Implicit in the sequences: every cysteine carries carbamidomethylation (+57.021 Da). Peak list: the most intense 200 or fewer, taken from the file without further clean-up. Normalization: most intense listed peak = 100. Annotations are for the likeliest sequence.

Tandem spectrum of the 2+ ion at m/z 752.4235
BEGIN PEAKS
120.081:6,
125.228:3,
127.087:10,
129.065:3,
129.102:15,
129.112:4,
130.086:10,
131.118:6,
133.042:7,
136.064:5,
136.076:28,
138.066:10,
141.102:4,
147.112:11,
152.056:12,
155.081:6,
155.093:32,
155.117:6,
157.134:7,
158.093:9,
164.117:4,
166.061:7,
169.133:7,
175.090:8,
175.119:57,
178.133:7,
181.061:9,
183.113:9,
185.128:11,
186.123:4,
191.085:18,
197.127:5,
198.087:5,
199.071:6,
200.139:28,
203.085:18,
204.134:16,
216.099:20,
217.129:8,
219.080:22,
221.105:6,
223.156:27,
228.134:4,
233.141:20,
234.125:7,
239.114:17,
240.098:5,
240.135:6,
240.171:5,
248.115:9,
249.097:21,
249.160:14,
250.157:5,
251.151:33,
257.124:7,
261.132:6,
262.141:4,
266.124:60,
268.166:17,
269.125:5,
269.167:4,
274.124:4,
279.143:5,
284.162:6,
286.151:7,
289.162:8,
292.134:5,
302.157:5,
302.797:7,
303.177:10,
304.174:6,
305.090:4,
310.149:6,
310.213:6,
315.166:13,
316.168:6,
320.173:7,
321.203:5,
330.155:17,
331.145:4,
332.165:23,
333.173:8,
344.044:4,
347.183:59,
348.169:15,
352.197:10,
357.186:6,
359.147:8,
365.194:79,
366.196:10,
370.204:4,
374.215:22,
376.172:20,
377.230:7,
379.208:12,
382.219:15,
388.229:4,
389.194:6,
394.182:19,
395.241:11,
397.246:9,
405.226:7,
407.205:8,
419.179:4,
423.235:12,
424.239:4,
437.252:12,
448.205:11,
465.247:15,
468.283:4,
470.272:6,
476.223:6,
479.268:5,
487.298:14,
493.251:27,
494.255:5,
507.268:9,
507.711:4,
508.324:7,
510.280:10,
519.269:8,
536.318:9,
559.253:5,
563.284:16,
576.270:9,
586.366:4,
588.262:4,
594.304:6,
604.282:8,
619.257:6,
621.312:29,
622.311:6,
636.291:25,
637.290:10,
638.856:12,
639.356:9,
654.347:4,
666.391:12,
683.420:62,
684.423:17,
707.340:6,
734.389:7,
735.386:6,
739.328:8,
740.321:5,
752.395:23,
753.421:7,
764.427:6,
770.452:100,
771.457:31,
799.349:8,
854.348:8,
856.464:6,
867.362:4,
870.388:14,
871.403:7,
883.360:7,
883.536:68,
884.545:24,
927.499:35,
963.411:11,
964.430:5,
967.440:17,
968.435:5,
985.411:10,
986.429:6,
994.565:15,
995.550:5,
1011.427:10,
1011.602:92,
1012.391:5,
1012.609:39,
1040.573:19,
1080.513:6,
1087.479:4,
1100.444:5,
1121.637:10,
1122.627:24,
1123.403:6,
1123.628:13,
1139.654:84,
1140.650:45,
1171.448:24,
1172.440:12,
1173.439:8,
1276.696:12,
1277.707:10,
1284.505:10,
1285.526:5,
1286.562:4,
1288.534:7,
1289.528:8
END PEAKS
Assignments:
129.11  imm(R)
158.09  y1-NH3+
169.13  PV-CO internal
175.12  y1+
197.13  PV internal
200.14  a2+
223.16  LH-CO internal
228.13  b2+
251.15  LH internal
257.12  QQ internal
266.12  HQ internal
284.16  SPV internal
286.15  y2-NH3+
303.18  y2+
310.21  PVL internal
347.18  b3-H2O+
348.17  b3-NH3+
357.19  y3-NH3+
365.19  b3+
366.20  b3+ iso1
374.22  y3+
379.21  LHQ internal
394.18  HQQ internal
397.25  ISPV internal
470.27  y4-NH3+
476.22  b4-NH3+
487.30  y4+
493.25  b4+
494.26  b4+ iso1
507.27  LHQQ internal
586.37  y5+
604.28  b5-NH3+
621.31  b5+
622.31  b5+ iso1
638.86  y11++
639.36  y11++ iso1
666.39  y6-NH3+
683.42  y6+
684.42  y6+ iso1
734.39  b6+
735.39  b6+ iso1
770.45  y7+
771.46  y7+ iso1
883.54  y8+
884.55  y8+ iso1
994.57  y9-NH3+
1011.60  y9+
1012.61  y9+ iso1
1121.64  y10-H2O+
1122.63  y10-NH3+
1123.63  y10-NH3+ iso1
1139.65  y10+
1140.65  y10+ iso1
Leading candidate: NLHQQISPVLAQR
Match probability: 0.99
Other candidates: none
Calculated mass: 1502.8318 Da | Error: +0.5 ppm | Share of listed intensity explained: 50% | Cleavages seen: 11 of 12 | Source protein: Phospho-2-dehydro-3-deoxyheptonate aldolase (aroF, B4EUW8) | Position in protein: 344-356 | Species: Proteus mirabilis | Stretches of unproven order: N1-L2
Apparently also in the isolation window: IATHIIDYQDEGK (2+), giving y1+ 147.11, b2+ 185.13, y2+ 204.13, b4+ 423.24, y4+ 448.21, b5+ 536.32, y6+ 739.33, b7+ 764.43, y7+ 854.35, b8+ 927.50, y8+ 967.44

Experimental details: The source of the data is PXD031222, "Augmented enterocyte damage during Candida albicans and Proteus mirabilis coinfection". Species listed for the study: Candida albicans and Proteus mirabilis HI4320. The sample: strain: HI4320; medium: KBM cell culture medium; treatment: none (unconditioned medium); time: 5 h. Proteolytic enzyme: trypsin. These spectra were measured on Q Exactive HF.